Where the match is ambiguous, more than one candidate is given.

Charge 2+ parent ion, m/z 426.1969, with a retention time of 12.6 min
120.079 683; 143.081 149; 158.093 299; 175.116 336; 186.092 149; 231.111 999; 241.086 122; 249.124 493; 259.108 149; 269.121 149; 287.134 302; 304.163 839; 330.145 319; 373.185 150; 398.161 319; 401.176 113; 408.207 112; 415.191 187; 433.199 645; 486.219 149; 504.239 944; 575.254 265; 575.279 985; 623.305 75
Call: EFAAEER
Probability correct: 99%
Runners-up: -
Mods: none
Chemical formula: C36H54N10O14
Theoretical neutral mass: 850.3821 Da
Mass error: -3.3 ppm
Matched intensity: 72%
Bond coverage: 5 of 6
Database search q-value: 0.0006
Order taken from the database: E1-F2
Ions assigned: 175.12 -> y1+ +R; 304.16 -> y2+ +E; 433.20 -> y3+ +E; 504.24 -> y4+ +A; 575.28 -> y5+ +A; 158.09 -> y1-NH3+; 287.13 -> y2-NH3+; 415.19 -> y3-H2O+; 259.11 -> b2-H2O+; 330.15 -> b3-H2O+; 401.18 -> b4-H2O+; 249.12 -> a2+; 143.08 -> int(AA); 120.08 -> immonium F

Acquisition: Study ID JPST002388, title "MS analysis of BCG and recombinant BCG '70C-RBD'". The study checks expression of a recombinant fusion protein (MPB70 C-terminal region with the SARS-CoV-2 spike receptor-binding domain) in Mycobacterium bovis BCG. Culture filtrate and cell lysate of parental BCG and recombinant BCG 70C-RBD were separated by SDS-PAGE, and bands near 40 and 60 kDa were analysed by LC-MS/MS. Recorded for this sample: organism: Mycobacterium bovis BCG; medium: Sauton medium; extract: SDS-PAGE gel band, in-gel trypsin digest. Protein digestion was performed with trypsin. The mass spectrometer was TripleTOF 5600.